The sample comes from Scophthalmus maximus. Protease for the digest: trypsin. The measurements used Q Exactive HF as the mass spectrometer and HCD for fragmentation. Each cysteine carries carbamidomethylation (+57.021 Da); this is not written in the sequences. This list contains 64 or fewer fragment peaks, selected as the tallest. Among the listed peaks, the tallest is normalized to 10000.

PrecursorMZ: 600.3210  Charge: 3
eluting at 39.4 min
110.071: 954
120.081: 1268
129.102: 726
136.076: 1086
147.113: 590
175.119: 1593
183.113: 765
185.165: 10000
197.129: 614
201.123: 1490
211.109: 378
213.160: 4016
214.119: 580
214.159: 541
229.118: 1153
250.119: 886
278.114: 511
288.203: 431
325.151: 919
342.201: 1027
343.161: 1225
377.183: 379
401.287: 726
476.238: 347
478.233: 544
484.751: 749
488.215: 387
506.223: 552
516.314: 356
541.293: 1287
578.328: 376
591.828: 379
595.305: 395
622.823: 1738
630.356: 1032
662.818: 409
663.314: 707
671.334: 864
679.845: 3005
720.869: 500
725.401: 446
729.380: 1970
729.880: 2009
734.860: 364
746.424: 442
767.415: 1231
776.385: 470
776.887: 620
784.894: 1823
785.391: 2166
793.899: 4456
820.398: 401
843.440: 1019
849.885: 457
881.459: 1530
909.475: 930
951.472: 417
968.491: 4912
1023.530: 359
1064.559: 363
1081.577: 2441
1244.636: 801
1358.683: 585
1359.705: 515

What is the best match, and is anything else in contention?
LVEVNYLSNHNDIIR (99%)

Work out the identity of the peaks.
m/z 175.119: y1
m/z 288.203: y2
m/z 401.287: y3
m/z 516.314: y4
m/z 630.356: y5
m/z 767.415: y6
m/z 881.459: y7
m/z 968.491: y8
m/z 484.751: y8^2+
m/z 1081.577: y9
m/z 541.293: y9^2+
m/z 1244.636: y10
m/z 622.823: y10^2+
m/z 1358.683: y11
m/z 679.845: y11^2+
m/z 729.380: y12^2+
m/z 793.899: y13^2+
m/z 843.440: y14^2+
m/z 213.160: b2
m/z 342.201: b3
m/z 951.472: y8-NH3
m/z 476.238: y8-NH3^2+
m/z 671.334: y11-NH3^2+
m/z 720.869: y12-NH3^2+
m/z 784.894: y13-H2O^2+
m/z 785.391: y13-NH3^2+
m/z 185.165: a2
m/z 183.113: int. LS-H2O
m/z 201.123: int. LS
m/z 211.109: int. VE-H2O
m/z 214.119: int. VN
m/z 229.118: int. VE
m/z 250.119: int. NY-CO
m/z 278.114: int. NY
m/z 325.151: int. EVN-H2O
m/z 343.161: int. EVN
m/z 377.183: int. VNY
m/z 478.233: int. NYLS
m/z 506.223: int. EVNY
m/z 110.071: imm H
m/z 136.076: imm Y
m/z 729.880: y12^2+ isotope

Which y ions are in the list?
y1, y2, y3, y4, y5, y6, y7, y8, y9, y10, y11, y12, y13 and y14.

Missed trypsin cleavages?
It has none.

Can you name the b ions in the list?
b2 and b3.